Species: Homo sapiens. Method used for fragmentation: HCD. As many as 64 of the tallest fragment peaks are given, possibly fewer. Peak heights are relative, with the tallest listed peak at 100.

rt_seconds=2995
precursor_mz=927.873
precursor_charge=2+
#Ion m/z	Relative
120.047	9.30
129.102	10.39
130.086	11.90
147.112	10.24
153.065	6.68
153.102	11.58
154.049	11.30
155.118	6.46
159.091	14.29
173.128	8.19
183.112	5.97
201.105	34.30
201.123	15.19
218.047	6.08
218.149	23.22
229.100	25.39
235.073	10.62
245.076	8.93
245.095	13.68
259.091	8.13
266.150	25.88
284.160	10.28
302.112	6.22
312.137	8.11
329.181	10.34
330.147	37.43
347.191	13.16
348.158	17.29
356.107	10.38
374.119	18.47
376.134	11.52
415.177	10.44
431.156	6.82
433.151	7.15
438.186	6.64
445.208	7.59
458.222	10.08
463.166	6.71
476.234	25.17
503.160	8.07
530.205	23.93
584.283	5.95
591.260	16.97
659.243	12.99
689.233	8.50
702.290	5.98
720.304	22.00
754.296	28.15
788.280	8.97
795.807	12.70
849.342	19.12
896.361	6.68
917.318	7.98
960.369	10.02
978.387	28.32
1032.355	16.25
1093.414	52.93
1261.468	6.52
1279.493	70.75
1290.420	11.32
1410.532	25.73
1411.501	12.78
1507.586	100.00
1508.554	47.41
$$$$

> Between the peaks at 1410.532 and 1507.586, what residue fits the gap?
Observed 97.054, residue mass 97.053, matched to proline (P).

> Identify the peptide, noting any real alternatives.
1. ISM[Oxidation]PMWDEEEDEEAK, 99%

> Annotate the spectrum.
129.102 (y1-H2O), 130.086 (y1-NH3), 147.112 (y1), 159.091 (imm W), 173.128 (a2), 183.112 (b2-H2O), 201.105 (PM-CO internal), 201.123 (b2), 218.149 (y2), 229.100 (PM internal), 235.073 (SM[Oxidation] internal), 245.076 (DE internal), 245.095 (M[Oxidation]P internal), 259.091 (EE internal), 284.160 (b3-CH4SO), 302.112 (WD internal), 329.181 (y3-H2O), 330.147 (b3-H2O), 347.191 (y3), 348.158 (b3), 356.107 (DEE-H2O internal), 374.119 (DEE internal), 376.134 (M[Oxidation]PM internal), 415.177 (PMW internal), 431.156 (WDE internal), 433.151 (MWD internal), 445.208 (b4), 458.222 (y4-H2O), 463.166 (SM[Oxidation]PM internal), 476.234 (y4), 503.160 (DEEE internal), 530.205 (PMWD internal), 591.260 (y5), 659.243 (PMWDE internal), 702.290 (y6-H2O), 720.304 (y6), 754.296 (y12++), 849.342 (y7), 960.369 (y8-H2O), 978.387 (y8), 1093.414 (y9), 1279.493 (y10), 1410.532 (y11), 1507.586 (y12), 1508.554 (b12)

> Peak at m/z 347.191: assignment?
The peak at m/z 347.191 is assigned to y3, which represents the last 3 residues (EAK), charge 1+.

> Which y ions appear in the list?
y1, y2, y3, y4, y5, y6, y7, y8, y9, y10, y11 and y12.